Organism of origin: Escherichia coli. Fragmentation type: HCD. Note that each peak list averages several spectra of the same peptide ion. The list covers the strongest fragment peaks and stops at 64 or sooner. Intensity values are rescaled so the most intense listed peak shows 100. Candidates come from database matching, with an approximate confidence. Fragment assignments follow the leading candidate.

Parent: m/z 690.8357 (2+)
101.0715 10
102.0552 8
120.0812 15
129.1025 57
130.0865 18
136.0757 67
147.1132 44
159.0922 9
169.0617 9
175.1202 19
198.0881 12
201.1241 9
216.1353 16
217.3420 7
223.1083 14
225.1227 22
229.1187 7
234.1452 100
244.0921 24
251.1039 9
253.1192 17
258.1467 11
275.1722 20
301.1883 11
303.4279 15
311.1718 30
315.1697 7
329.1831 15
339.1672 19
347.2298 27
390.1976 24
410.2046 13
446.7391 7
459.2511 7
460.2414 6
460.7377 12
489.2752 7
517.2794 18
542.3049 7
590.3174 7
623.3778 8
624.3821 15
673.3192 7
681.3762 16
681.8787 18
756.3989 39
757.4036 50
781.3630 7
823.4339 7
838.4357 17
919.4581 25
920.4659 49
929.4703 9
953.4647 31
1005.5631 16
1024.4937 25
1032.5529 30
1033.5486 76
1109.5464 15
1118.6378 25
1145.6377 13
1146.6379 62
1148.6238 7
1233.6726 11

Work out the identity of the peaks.
147.11 → y1 +K
275.17 → y2 +Q
390.20 → y3 +N[+0.9840]
489.28 → y4 +V
590.32 → y5 +T
838.44 → y7 +FT
953.46 → y8 +D
1024.49 → y9 +A
244.09 → b3 +EGG
129.10 → y1-H2O
130.09 → y1-NH3
258.15 → y2-NH3
169.06 → b2-H2O
339.17 → b4-H2O
410.20 → b5-H2O
102.06 → a1
101.07 → immonium Q
120.08 → immonium F

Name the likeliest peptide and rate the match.
1. EGGLADFTTVN[+0.9840]QK (confident, 99%)

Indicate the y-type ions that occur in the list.
y1, y2, y3, y4, y5, y7, y8 and y9.

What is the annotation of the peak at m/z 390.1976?
m/z 390.1976: y3, the last 3 residues (NQK), charge 1+.